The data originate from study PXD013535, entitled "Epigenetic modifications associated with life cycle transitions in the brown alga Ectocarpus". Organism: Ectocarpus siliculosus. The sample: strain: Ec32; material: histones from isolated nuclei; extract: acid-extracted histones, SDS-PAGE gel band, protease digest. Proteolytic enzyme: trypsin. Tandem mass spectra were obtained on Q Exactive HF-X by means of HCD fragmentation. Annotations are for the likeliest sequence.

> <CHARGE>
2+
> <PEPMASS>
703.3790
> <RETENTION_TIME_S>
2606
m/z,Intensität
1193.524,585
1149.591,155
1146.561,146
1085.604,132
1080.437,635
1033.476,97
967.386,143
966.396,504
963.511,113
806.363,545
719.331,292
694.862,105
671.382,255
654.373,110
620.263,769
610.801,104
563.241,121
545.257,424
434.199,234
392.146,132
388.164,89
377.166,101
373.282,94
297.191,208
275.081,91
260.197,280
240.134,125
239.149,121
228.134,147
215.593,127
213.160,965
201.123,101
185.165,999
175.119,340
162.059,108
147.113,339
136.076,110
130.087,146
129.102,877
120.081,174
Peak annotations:
129.10  y1-H2O
130.09  y1-NH3
147.11  y1
239.15  b2-H2O
240.13  b2-NH3
260.20  y2
373.28  y3
671.38  p-CH4SO++
694.86  p-NH3++
963.51  y8
1033.48  b8
1085.60  y9-CH4SO
1146.56  b9
1149.59  y9
Sequences that fit:
1. KQWSQM(ox)DIIIK | 99%
Error: -0.1 ppm
Bond coverage: 5 of 10
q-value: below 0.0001
Protein: ATP synthase subunit b, chloroplastic (atpF, D1J795)
Measured neutral mass: 1404.743 Da
Stretches of unproven order: K1-Q2, S4-I8
Probable co-eluting peptide: LVLNC(cam)SVGESGDR/2 at m/z 703.34, with y1 175.12, b2 213.16, y4 434.20, y5 563.24, y6 620.26, y7 719.33, y8 806.36, y9 966.40, y10 1080.44, y11 1193.52